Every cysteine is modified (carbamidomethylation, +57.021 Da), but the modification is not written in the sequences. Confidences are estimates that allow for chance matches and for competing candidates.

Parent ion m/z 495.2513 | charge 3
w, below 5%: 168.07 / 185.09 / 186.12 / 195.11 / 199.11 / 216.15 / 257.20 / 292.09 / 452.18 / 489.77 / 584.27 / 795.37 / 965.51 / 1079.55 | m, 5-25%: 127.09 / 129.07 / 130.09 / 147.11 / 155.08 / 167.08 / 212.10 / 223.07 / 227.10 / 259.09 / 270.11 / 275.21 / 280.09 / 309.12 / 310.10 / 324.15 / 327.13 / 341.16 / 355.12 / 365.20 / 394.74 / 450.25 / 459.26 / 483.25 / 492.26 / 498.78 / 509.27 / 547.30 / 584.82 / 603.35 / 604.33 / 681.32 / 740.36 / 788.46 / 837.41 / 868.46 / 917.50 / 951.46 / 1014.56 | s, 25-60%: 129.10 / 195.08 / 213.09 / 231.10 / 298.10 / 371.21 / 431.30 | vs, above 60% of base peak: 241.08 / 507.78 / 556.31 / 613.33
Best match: EEGGPPEGKGDGVKK, high
Explained intensity: 73% | Cleavages seen: 10 of 14 | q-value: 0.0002 | Source protein: Filensin (BFSP1, Q06002) | Order taken from the database: G8-K9, G10-D11, G12-V13
Assigned peaks: [(147.11, "y1"), (275.21, "y2"), (431.30, "y4"), (216.15, "y4++"), (603.35, "y6"), (788.46, "y8"), (394.74, "y8++"), (917.50, "y9"), (459.26, "y9++"), (1014.56, "y10"), (507.78, "y10++"), (556.31, "y11++"), (584.82, "y12++"), (613.33, "y13++"), (259.09, "b2"), (129.10, "y1-H2O"), (130.09, "y1-NH3"), (257.20, "y2-H2O"), (450.25, "y9-H2O++"), (498.78, "y10-H2O++"), (547.30, "y11-H2O++"), (604.33, "y13-H2O++"), (241.08, "b2-H2O"), (298.10, "b3-H2O"), (355.12, "b4-H2O"), (452.18, "b5-H2O"), (231.10, "a2"), (127.09, "internal GP-CO"), (155.08, "internal GP"), (186.12, "internal GK"), (195.11, "internal PP"), (199.11, "internal PE-CO"), (212.10, "internal GGP"), (227.10, "internal PE"), (324.15, "internal PPE"), (509.27, "internal PPEGK"), (584.27, "internal PEGKGD")]

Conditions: The sample under study is from Bos taurus. Sample conditions: material: lens cortex (laser capture microdissected). The peptides come from proteins digested with trypsin. Note that the data were acquired on Q Exactive Plus with HCD fragmentation.